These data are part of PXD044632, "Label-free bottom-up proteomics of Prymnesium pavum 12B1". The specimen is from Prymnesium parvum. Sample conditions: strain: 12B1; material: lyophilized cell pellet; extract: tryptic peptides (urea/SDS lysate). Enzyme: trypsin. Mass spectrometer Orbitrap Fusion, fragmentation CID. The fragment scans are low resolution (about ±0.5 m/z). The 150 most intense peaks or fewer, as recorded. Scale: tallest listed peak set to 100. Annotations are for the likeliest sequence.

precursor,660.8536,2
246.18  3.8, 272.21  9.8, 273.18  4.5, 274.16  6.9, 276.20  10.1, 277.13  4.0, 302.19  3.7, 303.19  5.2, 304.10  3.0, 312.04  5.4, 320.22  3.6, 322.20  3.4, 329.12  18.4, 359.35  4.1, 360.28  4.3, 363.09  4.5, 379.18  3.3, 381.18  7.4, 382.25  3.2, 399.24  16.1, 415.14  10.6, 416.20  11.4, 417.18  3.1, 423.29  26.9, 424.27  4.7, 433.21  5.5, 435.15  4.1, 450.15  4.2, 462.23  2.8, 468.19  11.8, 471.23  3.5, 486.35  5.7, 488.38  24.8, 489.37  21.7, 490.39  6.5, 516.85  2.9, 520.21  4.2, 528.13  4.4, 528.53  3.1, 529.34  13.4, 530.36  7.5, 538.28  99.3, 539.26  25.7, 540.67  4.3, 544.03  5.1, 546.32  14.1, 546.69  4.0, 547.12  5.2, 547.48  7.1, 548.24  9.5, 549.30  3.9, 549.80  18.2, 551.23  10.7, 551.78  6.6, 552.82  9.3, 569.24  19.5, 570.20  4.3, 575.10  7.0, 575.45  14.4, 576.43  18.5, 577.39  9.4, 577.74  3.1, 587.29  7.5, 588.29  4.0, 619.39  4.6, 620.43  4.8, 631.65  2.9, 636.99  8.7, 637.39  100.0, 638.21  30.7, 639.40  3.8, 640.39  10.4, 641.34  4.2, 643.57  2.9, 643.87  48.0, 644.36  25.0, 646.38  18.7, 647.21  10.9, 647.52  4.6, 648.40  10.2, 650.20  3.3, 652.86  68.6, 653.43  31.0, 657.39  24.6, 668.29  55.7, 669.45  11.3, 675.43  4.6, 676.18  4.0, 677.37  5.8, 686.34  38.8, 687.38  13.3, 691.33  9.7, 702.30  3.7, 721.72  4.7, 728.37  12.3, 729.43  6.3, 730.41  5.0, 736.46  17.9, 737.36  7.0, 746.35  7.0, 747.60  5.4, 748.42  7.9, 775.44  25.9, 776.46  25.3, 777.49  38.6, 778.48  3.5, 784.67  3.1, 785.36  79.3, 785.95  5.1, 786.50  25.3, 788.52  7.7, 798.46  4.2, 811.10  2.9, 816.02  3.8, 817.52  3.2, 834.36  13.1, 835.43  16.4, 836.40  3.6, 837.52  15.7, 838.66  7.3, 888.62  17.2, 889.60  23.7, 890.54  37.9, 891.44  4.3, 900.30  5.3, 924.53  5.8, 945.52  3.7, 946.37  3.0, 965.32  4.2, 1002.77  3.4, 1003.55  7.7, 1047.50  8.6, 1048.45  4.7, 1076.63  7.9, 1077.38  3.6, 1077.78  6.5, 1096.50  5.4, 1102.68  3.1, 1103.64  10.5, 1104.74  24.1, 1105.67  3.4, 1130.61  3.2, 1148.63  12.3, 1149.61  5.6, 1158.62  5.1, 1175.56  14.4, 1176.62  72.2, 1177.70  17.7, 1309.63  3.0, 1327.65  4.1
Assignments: 246.18: y(2) | 359.35: y(3) | 488.38: y(4) | 575.45: y(5) | 646.38: y(6) | 775.44: y(7) | 888.62: y(8) | 1102.68: y(10) | 320.22: b(3) | 433.21: b(4) | 546.32: b(5) | 675.43: b(6) | 746.35: b(7) | 302.19: b(3)-H2O | 415.14: b(4)-H2O | 657.39: b(6)-H2O | 728.37: b(7)-H2O | 729.43: b(7)-H2O+i
Interpretation: SMTLLEASELVK
Chance of being right: 0.90
Monoisotopic mass: 1319.7007 Da
Precursor error: -6.1 ppm
Intensity explained: 11%
Bonds covered: 9 of 11
Neutral mass: 1319.693 Da
Stretches of unproven order: S1-M2, V11-K12